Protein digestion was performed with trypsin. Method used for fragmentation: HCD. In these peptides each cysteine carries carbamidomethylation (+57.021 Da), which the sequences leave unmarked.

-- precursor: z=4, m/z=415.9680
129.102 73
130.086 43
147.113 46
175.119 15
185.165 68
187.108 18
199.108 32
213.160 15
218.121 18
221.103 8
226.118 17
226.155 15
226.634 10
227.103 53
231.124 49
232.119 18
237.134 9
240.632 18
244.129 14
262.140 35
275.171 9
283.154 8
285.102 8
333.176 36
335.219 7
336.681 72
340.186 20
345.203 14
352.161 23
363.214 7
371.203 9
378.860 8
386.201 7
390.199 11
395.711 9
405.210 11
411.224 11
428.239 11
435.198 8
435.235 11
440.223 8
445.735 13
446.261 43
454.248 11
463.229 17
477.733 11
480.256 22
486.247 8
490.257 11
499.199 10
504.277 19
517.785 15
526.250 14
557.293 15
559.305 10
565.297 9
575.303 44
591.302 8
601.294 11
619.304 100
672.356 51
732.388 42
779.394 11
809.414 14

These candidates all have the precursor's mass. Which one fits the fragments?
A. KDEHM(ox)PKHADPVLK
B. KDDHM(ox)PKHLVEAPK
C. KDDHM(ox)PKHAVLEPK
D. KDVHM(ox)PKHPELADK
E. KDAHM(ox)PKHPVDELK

D.

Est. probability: 0.99
Labelled peaks:
* 147.113 = y1
* 262.140 = y2
* 333.176 = y3
* 446.261 = y4
* 575.303 = y5
* 672.356 = y6
* 336.681 = y6 2+
* 809.414 = y7
* 405.210 = y7 2+
* 517.785 = y9 2+
* 591.302 = y10 2+
* 440.223 = y11 3+
* 244.129 = b2
* 480.256 = b4
* 240.632 = b4 2+
* 129.102 = y1-H2O
* 130.086 = y1-NH3
* 557.293 = y5-H2O
* 559.305 = y10-CH4SO 2+
* 226.118 = b2-H2O
* 227.103 = b2-NH3
* 463.229 = b4-NH3
* 232.119 = b4-NH3 2+
* 486.247 = b8-H2O 2+
* 226.155 = PK internal
* 237.134 = VH internal
* 285.102 = HM(ox) internal
* 340.186 = PEL internal
* 352.161 = DVH internal
* 363.214 = PKH internal
* 411.224 = PELA internal
* 499.199 = DVHM(ox) internal
* 526.250 = PELAD internal